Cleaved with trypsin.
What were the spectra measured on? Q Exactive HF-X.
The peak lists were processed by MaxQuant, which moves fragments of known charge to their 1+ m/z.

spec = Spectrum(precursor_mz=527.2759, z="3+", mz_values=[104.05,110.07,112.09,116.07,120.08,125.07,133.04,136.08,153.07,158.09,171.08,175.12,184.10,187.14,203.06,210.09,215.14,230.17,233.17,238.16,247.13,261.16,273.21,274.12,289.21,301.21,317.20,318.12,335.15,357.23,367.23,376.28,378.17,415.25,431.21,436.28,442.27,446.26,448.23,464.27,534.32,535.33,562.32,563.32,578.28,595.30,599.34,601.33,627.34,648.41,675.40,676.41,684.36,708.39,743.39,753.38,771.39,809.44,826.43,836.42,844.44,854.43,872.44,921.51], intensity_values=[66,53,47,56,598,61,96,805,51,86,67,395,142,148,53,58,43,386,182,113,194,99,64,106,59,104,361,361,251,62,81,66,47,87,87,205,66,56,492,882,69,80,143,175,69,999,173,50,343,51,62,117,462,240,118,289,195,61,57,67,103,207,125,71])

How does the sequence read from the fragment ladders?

The neutral mass is 1578.806 Da for the 3+ precursor at m/z 527.2759.

y series, read from the C-terminus, starting from water plus a proton (19.018):
y1 175.12: +156.10 = R
y2 335.15: +160.03 = C(+57.02)
y3 448.23: +113.08 = L/I
y4 595.30: +147.07 = F
y5 708.39: +113.09 = L/I
y6 809.44: +101.05 = T
From the last y ion up to MH+: 770.37 = residues left unassigned

The b ions, taken from the N-terminus, build up from a proton (1.007):
b1 317.20: +316.19 = S with the terminal +229.16
b2 464.27: +147.07 = F
b3 627.34: +163.07 = Y
b4 684.36: +57.02 = G
b5 771.39: +87.03 = S
b6 872.44: +101.05 = T

Matched peptide: [TMT6plex]-SFYGSTLFLC[Carbamidomethyl]R. Calculated mass: 1578.807 Da. These steps cannot tell L from I.

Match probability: 99%
Fragment matches: R-NH3 immonium at 112.09 | F immonium at 120.08 | C(cam) immonium at 133.04 | Y immonium at 136.08 | y1-NH3 at 158.09 | y1 at 175.12 | int. TL-CO at 187.14 | int. TL at 215.14 | cleaved tag at 230.17 | int. LF-CO at 233.17 | int. LF at 261.16 | a1 at 289.21 | b1 at 317.20 | y2-NH3 at 318.12 | y2 at 335.15 | y3-NH3 at 431.21 | a2 at 436.28 | b2-H2O at 446.26 | y3 at 448.23 | b2 at 464.27 | y4-NH3 at 578.28 | y4 at 595.30 | a3 at 599.34 | b3 at 627.34 | b4 at 684.36 | y5 at 708.39 | a5 at 743.39 | b5-H2O at 753.38 | b5 at 771.39 | y6 at 809.44 | a6 at 844.44 | b6-H2O at 854.43 | b6 at 872.44